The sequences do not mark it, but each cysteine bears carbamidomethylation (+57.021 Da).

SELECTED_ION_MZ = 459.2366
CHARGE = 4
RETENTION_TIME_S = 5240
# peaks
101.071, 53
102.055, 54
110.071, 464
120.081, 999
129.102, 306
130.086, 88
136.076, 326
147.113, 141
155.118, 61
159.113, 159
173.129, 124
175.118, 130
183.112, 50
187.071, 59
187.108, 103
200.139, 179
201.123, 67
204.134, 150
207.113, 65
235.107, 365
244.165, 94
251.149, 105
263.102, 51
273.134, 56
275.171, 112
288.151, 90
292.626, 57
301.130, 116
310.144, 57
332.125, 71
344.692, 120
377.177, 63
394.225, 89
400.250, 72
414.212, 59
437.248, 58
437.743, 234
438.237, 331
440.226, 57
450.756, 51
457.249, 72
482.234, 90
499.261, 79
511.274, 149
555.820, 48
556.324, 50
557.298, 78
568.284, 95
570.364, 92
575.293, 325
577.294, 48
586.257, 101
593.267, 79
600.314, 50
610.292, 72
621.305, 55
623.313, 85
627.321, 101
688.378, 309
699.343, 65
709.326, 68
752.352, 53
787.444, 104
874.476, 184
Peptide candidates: {"NLRDQADFSVLHYAGK": 0.99}
Mods: none
Mass error: +0.2 ppm
Matched intensity: 74%
Backbone bonds with an ion: 11 of 15
Observed mass: 1832.917 Da
Peak annotations: {"101.071": "Imm-Q", "110.071": "Imm-H", "120.081": "Imm-F", "129.102": "y1-H2O", "130.086": "y1-NH3", "136.076": "Imm-Y", "147.113": "y1", "187.071": "int(AD)", "187.108": "y2-NH3", "200.139": "a2", "204.134": "y2", "207.113": "int(FS-CO)", "235.107": "int(FS)", "251.149": "int(LH)", "263.102": "int(DF)", "273.134": "int(HY-CO)", "275.171": "y3", "288.151": "y5^2", "301.130": "int(HY)", "344.692": "y6^2", "394.225": "y7^2", "414.212": "int(LHY)", "437.248": "int(SVLH)", "437.743": "y8^2", "438.237": "y4", "482.234": "b4-NH3", "499.261": "b4", "511.274": "y9^2", "575.293": "y5", "610.292": "b5-NH3", "627.321": "b5", "688.378": "y6", "787.444": "y7", "874.476": "y8"}

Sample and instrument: The sample was taken from Mus musculus. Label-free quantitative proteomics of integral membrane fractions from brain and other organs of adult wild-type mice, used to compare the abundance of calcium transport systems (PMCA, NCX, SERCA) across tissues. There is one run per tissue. Experimental condition: genotype: wild type; material: intestine; extract: integral membrane fraction (carbonate-extracted); time: adult. The peptides come from proteins digested with trypsin.